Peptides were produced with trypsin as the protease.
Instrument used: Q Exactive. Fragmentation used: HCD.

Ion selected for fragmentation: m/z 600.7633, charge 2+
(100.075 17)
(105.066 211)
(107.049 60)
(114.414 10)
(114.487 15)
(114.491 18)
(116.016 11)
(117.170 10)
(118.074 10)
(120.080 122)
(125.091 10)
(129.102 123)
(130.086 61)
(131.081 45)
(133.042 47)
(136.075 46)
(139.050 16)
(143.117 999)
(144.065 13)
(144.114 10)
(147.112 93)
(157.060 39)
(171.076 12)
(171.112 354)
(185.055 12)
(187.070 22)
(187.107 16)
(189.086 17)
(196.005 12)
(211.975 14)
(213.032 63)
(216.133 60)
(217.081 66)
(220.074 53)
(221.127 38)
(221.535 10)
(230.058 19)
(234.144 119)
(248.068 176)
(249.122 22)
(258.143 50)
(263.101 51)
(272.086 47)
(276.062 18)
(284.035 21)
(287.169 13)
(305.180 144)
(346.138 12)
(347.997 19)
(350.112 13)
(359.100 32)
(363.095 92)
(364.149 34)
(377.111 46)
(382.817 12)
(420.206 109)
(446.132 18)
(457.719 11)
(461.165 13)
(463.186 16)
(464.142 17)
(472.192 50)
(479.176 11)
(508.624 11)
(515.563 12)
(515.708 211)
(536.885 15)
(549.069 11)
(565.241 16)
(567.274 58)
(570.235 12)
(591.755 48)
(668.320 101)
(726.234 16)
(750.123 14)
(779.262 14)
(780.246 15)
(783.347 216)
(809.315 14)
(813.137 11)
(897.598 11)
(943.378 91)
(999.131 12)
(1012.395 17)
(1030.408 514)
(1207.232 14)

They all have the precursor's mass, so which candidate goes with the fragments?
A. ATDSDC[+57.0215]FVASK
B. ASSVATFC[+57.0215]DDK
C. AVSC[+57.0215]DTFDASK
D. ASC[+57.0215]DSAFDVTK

Option C, AVSC[+57.0215]DTFDASK. Compare the matched b and y ions: 4 for A, 2 for B, 14 for C and 2 for D.

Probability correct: 99%
Assigned peaks:
mz,ion
120.080,Imm-F
129.102,y1-18
130.086,y1-17
133.042,Imm-C(cam)
143.117,a2
147.112,y1
171.112,b2
187.070,internal DA
187.107,internal VS
189.086,internal DT-28
216.133,y2-18
217.081,internal DT
220.074,internal SC[+57.0215]-28
221.127,internal TF-28
230.058,internal SC[+57.0215]-18
234.144,y2
248.068,internal SC[+57.0215]
249.122,internal TF
258.143,b3
263.101,internal FD
276.062,internal C[+57.0215]D
287.169,y3-18
305.180,y3
346.138,internal DTF-18
359.100,internal C[+57.0215]DT-18
363.095,internal SC[+57.0215]D
364.149,internal DTF
377.111,internal C[+57.0215]DT
420.206,y4
463.186,y8-18(2+)
464.142,internal SC[+57.0215]DT
472.192,y8(2+)
479.176,internal DTFD
515.708,y9(2+)
565.241,y10(2+)
567.274,y5
591.755,precursor-18(2+)
668.320,y6
783.347,y7
943.378,y8
1012.395,y9-18
1030.408,y9